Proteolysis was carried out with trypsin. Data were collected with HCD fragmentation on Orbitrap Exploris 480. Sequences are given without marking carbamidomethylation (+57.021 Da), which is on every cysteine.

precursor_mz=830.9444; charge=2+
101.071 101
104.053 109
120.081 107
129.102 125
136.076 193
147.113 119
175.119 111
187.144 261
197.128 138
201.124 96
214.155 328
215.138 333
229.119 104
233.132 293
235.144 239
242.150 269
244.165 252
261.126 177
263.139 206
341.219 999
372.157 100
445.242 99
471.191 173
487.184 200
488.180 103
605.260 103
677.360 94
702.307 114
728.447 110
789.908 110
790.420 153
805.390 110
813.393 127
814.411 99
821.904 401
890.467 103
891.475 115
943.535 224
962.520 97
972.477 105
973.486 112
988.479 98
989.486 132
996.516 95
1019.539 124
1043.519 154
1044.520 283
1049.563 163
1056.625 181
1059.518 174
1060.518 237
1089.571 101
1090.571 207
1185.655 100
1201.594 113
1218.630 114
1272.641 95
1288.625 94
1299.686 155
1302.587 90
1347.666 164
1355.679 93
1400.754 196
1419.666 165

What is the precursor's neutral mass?
Multiplying (m/z − 1.00728) by 2 gives a neutral mass of 1659.874 Da.

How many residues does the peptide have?
Number of residues: 15.

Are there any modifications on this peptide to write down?
Yes. Modification list: oxidation on M1.

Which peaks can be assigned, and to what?
immonium M 104.053, y1 175.119, b2-CH4SO 197.128, a2 233.132, b2 261.126, b5 605.260, y7 728.447, y9 943.535, y10 1056.625, y11 1185.655, y12 1299.686, y13 1400.754

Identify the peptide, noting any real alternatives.
M[Oxidation]ITNELNTGLVNAVR (0.90)

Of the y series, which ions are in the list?
y1, y7, y9, y10, y11, y12 and y13.